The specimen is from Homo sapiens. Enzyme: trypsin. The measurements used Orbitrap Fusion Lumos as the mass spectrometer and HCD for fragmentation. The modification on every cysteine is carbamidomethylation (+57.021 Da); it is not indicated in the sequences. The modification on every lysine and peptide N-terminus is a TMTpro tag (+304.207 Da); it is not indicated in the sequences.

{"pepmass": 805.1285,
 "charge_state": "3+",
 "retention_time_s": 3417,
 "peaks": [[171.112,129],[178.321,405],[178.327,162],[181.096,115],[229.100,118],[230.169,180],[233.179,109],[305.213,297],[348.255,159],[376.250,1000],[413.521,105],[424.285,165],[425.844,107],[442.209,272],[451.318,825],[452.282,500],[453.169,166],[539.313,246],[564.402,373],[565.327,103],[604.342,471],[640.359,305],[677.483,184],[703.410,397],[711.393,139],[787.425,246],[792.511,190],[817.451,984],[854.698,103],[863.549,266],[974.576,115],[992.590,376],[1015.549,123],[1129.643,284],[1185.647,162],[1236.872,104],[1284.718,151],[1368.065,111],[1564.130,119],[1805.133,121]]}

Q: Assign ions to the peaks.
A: y1 +K at 451.32; y2 +L at 564.40; y3 +L at 677.48; y4 +D at 792.51; y5 +A at 863.55; y6 +E at 992.59; y7 +H at 1129.64; y7++ at 565.33; b1 +A at 376.25; b3 +PM at 604.34; b4 +V at 703.41; b5 +N at 817.45; b7 +PT at 1015.55; b9 +LG at 1185.65; b10 +V at 1284.72; b11++ +H at 711.39; y6-H2O at 974.58; a1 at 348.26; internal LG at 171.11; internal PM at 229.10; internal PMVN at 442.21; internal HEAD at 453.17; whole tag at 305.21

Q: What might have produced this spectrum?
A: APMVNPTLGVHEADLLK (prob. 0.99)

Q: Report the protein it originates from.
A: NAD(P) transhydrogenase, mitochondrial (NNT, Q13423), residues 130 to 146.

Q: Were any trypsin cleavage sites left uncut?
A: It has none.